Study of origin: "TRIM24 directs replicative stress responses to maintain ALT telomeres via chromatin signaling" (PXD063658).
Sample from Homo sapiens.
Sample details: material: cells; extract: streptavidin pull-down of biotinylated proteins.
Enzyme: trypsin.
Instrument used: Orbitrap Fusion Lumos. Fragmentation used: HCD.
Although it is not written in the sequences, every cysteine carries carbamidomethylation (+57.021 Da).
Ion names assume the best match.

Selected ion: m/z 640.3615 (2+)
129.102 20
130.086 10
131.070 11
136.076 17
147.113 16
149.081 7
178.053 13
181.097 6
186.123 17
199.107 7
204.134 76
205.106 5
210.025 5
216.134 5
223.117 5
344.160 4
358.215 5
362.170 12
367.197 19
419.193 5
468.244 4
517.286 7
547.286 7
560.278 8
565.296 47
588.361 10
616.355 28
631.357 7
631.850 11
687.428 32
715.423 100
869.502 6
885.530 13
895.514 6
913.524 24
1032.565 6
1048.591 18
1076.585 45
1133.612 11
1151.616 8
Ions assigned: no assignments
Best candidate: none found
Neutral mass: 1278.708 Da